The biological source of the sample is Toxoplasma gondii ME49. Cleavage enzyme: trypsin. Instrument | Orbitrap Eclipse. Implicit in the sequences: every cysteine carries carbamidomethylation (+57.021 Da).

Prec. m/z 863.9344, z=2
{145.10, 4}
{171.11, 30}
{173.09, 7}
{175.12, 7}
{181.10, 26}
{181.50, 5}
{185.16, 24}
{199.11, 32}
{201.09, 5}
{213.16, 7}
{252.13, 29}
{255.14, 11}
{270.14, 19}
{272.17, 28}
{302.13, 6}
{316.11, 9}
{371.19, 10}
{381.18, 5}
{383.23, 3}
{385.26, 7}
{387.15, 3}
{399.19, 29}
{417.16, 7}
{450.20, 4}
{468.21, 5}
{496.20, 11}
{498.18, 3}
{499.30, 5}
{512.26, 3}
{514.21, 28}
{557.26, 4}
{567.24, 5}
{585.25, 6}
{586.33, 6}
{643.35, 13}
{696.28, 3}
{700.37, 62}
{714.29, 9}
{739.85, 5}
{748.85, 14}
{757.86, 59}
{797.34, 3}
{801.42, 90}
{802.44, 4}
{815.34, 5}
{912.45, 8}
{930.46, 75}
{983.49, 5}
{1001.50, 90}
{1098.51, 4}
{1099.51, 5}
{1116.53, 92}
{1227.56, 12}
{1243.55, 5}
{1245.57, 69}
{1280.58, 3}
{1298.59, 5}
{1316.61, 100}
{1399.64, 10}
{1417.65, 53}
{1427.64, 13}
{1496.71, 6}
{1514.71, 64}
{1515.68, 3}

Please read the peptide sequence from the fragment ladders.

Precursor (2+) at m/z 863.9344: neutral mass 1725.854 Da.

y series, read from the C-terminus, beginning at water plus a proton (19.018):
y1 175.12: +156.10 = R
y2 272.17: +97.05 = P
y3 385.26: +113.09 = L/I
y4 499.30: +114.04 = N
y5 586.33: +87.03 = S
y6 643.35: +57.02 = G
y7 700.37: +57.02 = G
y8 801.42: +101.05 = T
y9 930.46: +129.04 = E
y10 1001.50: +71.04 = A
y11 1116.53: +115.03 = D
y12 1245.57: +129.04 = E
y13 1316.61: +71.04 = A
y14 1417.65: +101.04 = T
y15 1514.71: +97.06 = P
Gap between the last y ion and the whole peptide (MH+): 212.15 = possibly L/I + V (order not shown)

These steps get as far as <gap 212.15>PTAEDAETGGSNLPR, leaving the gaps open. Mass does not tell L from I, so L stands for either.

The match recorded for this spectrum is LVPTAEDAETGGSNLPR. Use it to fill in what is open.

212.15: LV, 212.152 by calculation
The whole peptide comes to 1725.853 Da, against 1725.854 measured.

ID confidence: very high
Labelled peaks: 1316.61 y13; 1116.53 y11; 1001.50 y10; 801.42 y8; 930.46 y9; 1245.57 y12; 1514.71 y15; 700.37 y7; 757.86 y15++; 1417.65 y14; 199.11 int. PT; 171.11 int. PT-CO; 399.19 int. PTAE; 252.13 int. PTA-H2O; 272.17 y2; 514.21 int. PTAED; 181.10 int. PT-H2O; 185.16 a2; 270.14 int. PTA; 748.85 y15-H2O++; 643.35 y6; 1227.56 y12-H2O; 255.14 y2-NH3; 1399.64 y14-H2O; 316.11 int. AED; 912.45 y9-H2O; 173.09 int. TA; 385.26 y3; 175.12 y1; 417.16 int. TAED; 213.16 b2; 585.25 int. PTAEDA; 586.33 y5; 1496.71 y15-H2O; 302.13 int. TAE; 201.09 int. AE; 1298.59 y13-H2O; 499.30 y4; 1099.51 y11-NH3; 983.49 y10-H2O; 1098.51 y11-H2O; 145.10 int. TA-CO; 387.15 int. AEDA